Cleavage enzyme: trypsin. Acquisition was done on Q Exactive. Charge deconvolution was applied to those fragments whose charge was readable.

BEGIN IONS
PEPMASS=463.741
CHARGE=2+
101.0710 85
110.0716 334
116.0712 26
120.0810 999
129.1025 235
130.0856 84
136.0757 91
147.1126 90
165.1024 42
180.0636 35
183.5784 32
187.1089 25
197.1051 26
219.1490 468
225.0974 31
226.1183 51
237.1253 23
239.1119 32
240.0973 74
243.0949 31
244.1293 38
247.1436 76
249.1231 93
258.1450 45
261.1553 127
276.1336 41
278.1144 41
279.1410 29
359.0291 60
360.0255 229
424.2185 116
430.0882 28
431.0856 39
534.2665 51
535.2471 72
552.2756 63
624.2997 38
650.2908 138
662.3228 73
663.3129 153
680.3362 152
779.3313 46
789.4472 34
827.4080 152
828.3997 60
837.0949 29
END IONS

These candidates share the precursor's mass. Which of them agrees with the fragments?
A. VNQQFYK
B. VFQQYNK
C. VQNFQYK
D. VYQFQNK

Answer: B

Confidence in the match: very strong, 99%
Peaks accounted for: [(120.0810, "imm. F"), (219.1490, "a2"), (129.1025, "y1-H2O"), (663.3129, "y5-NH3"), (827.4080, "y6"), (680.3362, "y5"), (261.1553, "y2"), (424.2185, "y3"), (136.0757, "imm. Y"), (147.1126, "y1"), (101.0710, "imm. Q"), (130.0856, "y1-NH3"), (247.1436, "b2"), (535.2471, "y4-NH3"), (552.2756, "y4"), (534.2665, "y4-H2O"), (278.1144, "int(YN)"), (276.1336, "int(FQ)"), (244.1293, "y2-NH3")]